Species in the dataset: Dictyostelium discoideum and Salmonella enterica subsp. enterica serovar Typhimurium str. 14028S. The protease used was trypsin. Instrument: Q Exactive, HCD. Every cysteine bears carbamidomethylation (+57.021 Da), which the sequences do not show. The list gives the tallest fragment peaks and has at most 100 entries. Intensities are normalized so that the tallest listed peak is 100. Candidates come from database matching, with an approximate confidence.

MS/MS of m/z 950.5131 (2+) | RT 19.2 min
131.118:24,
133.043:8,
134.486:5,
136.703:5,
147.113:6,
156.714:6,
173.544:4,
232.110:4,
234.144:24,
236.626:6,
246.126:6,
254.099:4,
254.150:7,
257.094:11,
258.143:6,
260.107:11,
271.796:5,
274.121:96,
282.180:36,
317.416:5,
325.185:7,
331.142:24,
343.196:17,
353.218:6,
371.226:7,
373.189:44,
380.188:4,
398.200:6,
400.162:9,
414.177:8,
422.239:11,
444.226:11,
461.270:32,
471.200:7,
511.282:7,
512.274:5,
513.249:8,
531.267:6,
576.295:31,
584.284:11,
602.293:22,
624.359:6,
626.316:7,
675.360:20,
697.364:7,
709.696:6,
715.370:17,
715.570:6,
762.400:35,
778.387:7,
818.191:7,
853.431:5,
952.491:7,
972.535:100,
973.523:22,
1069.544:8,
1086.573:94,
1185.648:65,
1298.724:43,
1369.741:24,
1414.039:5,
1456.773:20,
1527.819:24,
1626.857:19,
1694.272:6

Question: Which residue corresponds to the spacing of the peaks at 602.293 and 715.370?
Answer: gap=113.077; residue=leucine or isoleucine (L/I); residue mass=113.084

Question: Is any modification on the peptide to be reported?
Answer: Modifications to report: none.

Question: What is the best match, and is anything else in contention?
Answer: LCVASALVNPLSVDNISK 99%

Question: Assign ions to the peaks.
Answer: 972.535 -> y9, 274.121 -> b2, 1086.573 -> y10, 1185.648 -> y11, 373.189 -> b3, 1298.724 -> y12, 762.400 -> y7, 461.270 -> y4, 576.295 -> y5, 234.144 -> y2, 1369.741 -> y13, 1527.819 -> y15, 331.142 -> int(CVA), 602.293 -> b6, 1456.773 -> y14, 675.360 -> y6, 715.370 -> b7, 343.196 -> int(ASAL), 444.226 -> b4, 260.107 -> int(CV), 584.284 -> b6-H2O, 513.249 -> b5-H2O, 1069.544 -> y10-NH3, 133.043 -> Imm-C(cam), 325.185 -> int(NPL), 371.226 -> int(SALV), 697.364 -> b7-H2O, 531.267 -> b5, 147.113 -> y1, 258.143 -> int(VAS), 246.126 -> a2, 232.110 -> int(CV-CO)